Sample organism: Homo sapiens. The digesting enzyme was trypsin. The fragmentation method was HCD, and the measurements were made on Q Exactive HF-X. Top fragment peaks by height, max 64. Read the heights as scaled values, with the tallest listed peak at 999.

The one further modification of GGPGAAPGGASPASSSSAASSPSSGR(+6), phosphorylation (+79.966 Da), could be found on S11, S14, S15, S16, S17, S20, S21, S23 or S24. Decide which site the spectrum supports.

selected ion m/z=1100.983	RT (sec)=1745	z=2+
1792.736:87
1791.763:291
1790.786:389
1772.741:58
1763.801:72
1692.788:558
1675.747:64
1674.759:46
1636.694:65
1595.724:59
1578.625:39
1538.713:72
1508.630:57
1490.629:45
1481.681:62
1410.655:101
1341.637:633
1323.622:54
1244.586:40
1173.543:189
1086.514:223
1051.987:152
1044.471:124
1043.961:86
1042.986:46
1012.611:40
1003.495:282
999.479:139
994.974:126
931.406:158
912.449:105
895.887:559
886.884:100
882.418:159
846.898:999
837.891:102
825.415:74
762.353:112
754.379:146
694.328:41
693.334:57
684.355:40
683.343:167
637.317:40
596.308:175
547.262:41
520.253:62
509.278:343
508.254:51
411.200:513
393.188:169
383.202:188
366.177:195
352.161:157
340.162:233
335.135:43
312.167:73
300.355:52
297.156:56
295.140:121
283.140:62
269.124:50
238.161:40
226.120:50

So it is S11: GGPGAAPGGAS(ph)PASSSSAASSPSSGR(+6). Putting the modification on S11 matches y13 at 1173.543, y14 at 1244.586 and y15 at 1341.637; putting it on S14 does not. Modification at S11 explains y12 at 1086.514, y13 at 1173.543 and y15 at 1341.637; modification at S15 does not. Judged by y12 at 1086.514, y13 at 1173.543 and y15 at 1341.637, the fit is to S11 and not to S16.

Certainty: 99%
Labelled peaks: 226.120 is internal PGA | 238.161 is y2 | 269.124 is b4 | 283.140 is internal GPGA | 297.156 is internal PGAA | 312.167 is a5 | 340.162 is b5 | 383.202 is a6 | 393.188 is b6-H2O | 411.200 is b6 | 508.254 is b7 | 509.278 is y5 | 547.262 is b8-H2O | 596.308 is y6 | 683.343 is y7 | 693.334 is b10 | 754.379 is y8 | 762.353 is b11-H3PO4 | 825.415 is y9 | 846.898 is y20-H3PO4^2 | 882.418 is y21-H3PO4^2 | 886.884 is y20-H2O^2 | 895.887 is y20^2 | 912.449 is y10 | 931.406 is y21^2 | 994.974 is y24-H3PO4^2 | 999.479 is y11 | 1043.961 is y24^2 | 1044.471 is y24^2+i | 1051.987 is precursor-H3PO4^2 | 1086.514 is y12 | 1173.543 is y13 | 1244.586 is y14 | 1323.622 is y15-H2O | 1341.637 is y15 | 1410.655 is y16-H3PO4 | 1490.629 is y16-H2O | 1508.630 is y16 | 1538.713 is y18-H3PO4 | 1595.724 is y19-H3PO4 | 1636.694 is y18 | 1692.788 is y20-H3PO4